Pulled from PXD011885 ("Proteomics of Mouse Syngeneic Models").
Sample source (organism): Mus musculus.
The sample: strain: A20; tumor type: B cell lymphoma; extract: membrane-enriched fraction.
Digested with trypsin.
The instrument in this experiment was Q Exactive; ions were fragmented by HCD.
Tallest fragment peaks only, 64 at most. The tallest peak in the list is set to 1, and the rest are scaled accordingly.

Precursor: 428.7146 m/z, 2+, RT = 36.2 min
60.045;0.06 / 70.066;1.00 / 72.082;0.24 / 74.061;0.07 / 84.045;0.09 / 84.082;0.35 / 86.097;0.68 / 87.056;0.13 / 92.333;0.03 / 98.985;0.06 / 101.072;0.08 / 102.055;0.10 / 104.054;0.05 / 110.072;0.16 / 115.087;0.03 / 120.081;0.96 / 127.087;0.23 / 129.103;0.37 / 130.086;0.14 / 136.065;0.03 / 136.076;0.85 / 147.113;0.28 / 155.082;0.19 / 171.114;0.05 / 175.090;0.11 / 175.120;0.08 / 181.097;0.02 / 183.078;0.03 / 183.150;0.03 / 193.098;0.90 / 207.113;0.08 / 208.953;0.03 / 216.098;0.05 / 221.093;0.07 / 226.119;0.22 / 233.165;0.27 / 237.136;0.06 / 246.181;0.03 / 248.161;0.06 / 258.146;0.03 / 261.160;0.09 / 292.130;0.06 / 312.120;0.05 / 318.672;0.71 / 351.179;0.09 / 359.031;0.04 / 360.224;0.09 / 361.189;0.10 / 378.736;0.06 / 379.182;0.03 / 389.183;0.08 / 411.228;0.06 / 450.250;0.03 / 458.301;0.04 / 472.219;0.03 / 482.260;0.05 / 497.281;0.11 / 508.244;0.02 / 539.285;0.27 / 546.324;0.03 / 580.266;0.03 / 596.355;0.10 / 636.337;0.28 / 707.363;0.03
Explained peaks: imm P at 70.066, imm T at 74.061, imm K-NH3 at 84.082, internal PG-CO at 127.087, y1-H2O at 129.103, y1-NH3 at 130.086, imm Y at 136.076, y1 at 147.113, internal PG at 155.082, a2 at 193.098, b2 at 221.093, internal PGA at 226.119, y2 at 248.161, internal GAY at 292.130, y6^2 at 318.672, internal YPGA at 389.183, y3 at 411.228, y4 at 482.260, y5 at 539.285, y6 at 636.337
ID: GYPGAYTK
Match probability: 99%
Chemical formula: C40H57N9O12
Calculated monoisotopic mass: 855.4127 Da
Intensity explained: 58%
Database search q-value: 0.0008
Taxon: Mus musculus